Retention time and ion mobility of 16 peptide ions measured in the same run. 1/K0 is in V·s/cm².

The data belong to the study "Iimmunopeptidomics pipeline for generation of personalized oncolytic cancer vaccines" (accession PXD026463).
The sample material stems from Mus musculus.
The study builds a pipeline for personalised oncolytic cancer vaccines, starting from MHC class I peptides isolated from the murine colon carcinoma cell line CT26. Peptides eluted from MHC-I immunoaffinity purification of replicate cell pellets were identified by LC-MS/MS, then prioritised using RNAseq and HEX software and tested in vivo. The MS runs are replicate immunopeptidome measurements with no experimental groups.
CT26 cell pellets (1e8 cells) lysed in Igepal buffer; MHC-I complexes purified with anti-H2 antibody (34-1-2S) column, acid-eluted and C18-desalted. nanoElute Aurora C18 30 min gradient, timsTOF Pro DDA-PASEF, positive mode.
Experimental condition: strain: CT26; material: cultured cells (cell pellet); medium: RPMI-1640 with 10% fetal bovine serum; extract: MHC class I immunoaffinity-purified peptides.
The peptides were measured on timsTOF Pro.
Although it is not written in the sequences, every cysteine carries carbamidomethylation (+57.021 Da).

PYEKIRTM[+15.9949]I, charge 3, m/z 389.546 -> 1/K0 0.731, RT 12.4 min
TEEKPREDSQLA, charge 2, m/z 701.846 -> 1/K0 0.998, RT 9.2 min
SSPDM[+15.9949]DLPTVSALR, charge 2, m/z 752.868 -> 1/K0 1.015, RT 19.9 min
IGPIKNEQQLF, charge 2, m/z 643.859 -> 1/K0 0.960, RT 20.4 min
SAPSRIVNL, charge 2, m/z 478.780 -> 1/K0 0.843, RT 15.8 min
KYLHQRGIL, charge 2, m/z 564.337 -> 1/K0 0.941, RT 10.4 min
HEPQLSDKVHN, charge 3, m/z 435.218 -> 1/K0 0.788, RT 8.8 min
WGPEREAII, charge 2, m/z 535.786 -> 1/K0 0.857, RT 19.7 min
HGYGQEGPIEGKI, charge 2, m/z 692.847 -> 1/K0 0.989, RT 13.4 min
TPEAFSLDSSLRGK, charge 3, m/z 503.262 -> 1/K0 0.834, RT 17.6 min
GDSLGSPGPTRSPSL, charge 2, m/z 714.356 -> 1/K0 1.008, RT 15.8 min
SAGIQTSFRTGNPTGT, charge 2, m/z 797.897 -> 1/K0 1.040, RT 15.4 min
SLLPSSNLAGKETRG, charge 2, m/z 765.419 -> 1/K0 1.069, RT 14.6 min
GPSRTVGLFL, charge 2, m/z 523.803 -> 1/K0 0.879, RT 22.4 min
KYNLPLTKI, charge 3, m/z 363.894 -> 1/K0 0.762, RT 19.5 min
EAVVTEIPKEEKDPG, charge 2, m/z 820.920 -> 1/K0 1.102, RT 15.3 min